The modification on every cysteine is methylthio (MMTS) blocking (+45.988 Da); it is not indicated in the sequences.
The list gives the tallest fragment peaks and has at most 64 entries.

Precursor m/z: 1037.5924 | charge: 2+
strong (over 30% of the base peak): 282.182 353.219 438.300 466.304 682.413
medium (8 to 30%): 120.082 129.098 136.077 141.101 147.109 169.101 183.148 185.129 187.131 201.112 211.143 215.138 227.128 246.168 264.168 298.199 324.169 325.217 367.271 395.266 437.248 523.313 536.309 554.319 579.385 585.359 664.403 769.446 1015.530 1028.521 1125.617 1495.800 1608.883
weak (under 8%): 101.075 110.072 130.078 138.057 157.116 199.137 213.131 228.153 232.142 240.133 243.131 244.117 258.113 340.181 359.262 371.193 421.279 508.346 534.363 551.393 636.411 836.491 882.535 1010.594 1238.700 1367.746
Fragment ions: 359.262 y3 | 585.359 y5 | 682.413 y6 | 769.446 y7 | 882.535 y8 | 1010.594 y9 | 1125.617 y10 | 1238.700 y11 | 1367.746 y12 | 1495.800 y14 | 1608.883 y15 | 282.182 b3 | 353.219 b4 | 466.304 b5 | 579.385 b6 | 636.411 b7 | 836.491 b9 | 664.403 y6-H2O | 264.168 b3-H2O | 141.101 a2 | 551.393 a6 | 183.148 internal-PI-CO | 185.129 internal-IA | 211.143 internal-PI | 371.193 internal-LGAE | 395.266 internal-PIAI | 508.346 internal-PIAIL | 536.309 internal-PPELV
Best hit: APIAILGAEIDQLSPPELVK
Estimated probability: 99%
Elemental formula: C95H160N22O29
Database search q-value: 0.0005

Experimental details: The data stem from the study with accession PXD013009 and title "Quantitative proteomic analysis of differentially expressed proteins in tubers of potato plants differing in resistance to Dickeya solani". Sample origin: Solanum tuberosum. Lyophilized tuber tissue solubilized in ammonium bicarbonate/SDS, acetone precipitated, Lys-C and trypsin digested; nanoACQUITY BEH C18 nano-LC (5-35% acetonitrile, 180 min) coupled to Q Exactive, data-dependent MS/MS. The sample: material: tuber tissue. Proteolysis: trypsin. For these measurements the instrument was Q Exactive.